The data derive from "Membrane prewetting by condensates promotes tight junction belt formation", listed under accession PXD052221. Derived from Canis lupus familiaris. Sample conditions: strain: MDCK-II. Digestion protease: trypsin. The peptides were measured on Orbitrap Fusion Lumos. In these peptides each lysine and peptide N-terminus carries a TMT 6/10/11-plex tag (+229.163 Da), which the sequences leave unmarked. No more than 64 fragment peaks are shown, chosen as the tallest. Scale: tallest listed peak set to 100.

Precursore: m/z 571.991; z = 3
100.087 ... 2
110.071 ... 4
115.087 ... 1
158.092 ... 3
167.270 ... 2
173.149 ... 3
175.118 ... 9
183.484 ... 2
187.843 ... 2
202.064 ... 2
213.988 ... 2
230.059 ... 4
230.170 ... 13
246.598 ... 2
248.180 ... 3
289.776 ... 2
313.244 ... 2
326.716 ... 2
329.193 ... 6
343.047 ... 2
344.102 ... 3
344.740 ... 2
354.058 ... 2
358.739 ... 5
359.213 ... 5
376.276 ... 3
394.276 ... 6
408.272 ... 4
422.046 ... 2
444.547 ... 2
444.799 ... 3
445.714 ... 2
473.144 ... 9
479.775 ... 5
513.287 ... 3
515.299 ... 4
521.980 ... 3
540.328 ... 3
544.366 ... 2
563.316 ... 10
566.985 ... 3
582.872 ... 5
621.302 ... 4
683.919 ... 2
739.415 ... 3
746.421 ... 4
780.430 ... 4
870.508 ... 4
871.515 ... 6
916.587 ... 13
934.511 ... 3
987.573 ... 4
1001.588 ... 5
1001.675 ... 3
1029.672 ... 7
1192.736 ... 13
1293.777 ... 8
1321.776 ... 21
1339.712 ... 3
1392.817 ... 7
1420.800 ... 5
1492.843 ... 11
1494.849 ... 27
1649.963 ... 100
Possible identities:
1. EKVTIYEAM(ox)R 0.99
Modifications: oxidation on M9; Formula: C70[13C]8H130N16[15N]2O22S; Share of listed intensity explained: 29%; Measured neutral mass: 1712.951 Da
Labelled peaks: 175.118 -> y1 +R, 359.213 -> b1 +E, 358.739 -> b2++ +K, 408.272 -> b3++ +V, 916.587 -> b4 +T, 1029.672 -> b5 +I, 1192.736 -> b6 +Y, 1321.776 -> b7 +E, 1392.817 -> b8 +A, 158.092 -> y1-NH3, 329.193 -> y3-CH4SO, 621.302 -> y5-CH4SO, 1001.675 -> a5, 1293.777 -> a7, 230.170 -> tag ion